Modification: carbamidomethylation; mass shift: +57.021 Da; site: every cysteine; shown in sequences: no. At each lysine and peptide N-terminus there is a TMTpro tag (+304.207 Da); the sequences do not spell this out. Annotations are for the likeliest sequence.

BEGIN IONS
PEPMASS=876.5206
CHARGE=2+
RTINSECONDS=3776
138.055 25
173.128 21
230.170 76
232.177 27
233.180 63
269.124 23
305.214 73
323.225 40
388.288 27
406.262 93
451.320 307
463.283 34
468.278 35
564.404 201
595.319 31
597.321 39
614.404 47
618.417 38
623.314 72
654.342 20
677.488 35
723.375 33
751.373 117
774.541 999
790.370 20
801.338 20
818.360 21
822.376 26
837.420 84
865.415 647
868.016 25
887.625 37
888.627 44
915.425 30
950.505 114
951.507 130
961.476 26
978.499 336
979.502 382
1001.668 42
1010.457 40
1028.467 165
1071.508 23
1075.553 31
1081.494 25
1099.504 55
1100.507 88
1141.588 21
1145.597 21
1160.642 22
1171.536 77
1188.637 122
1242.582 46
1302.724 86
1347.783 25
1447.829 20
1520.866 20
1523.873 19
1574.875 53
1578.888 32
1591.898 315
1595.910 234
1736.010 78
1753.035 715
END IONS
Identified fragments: 305.214 cleaved tag; 406.262 b1; 451.320 y1; 463.283 b2; 564.404 y2; 595.319 a3; 623.314 b3; 677.488 y3; 723.375 a4; 751.373 b4; 774.541 y4; 837.420 a5; 865.415 b5; 887.625 y5; 950.505 a6; 951.507 a6 isotope; 961.476 b6-NH3; 978.499 b6; 979.502 b6 isotope; 1001.668 y6; 1075.553 b7; 1160.642 a8; 1188.637 b8
What it could be:
* TGCQNIPIIK (0.99)
Modified residues: only the fixed ones
Formula: C65[13C]14H136N16[15N]4O21S
Calculated mass: 1751.0261 Da
Matched intensity: 58%
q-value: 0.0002
Precursor neutral mass: 1751.027 Da

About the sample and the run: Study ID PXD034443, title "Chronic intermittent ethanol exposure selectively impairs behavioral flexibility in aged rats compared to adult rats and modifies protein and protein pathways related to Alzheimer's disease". The sample material stems from Rattus norvegicus. Sample details: material: hippocampus; time: aged (70 weeks old at start); tmt mix: ethanol gavage and water gavage rats; fraction: 11. The proteins were cleaved with trypsin. Data were collected on Q Exactive HF.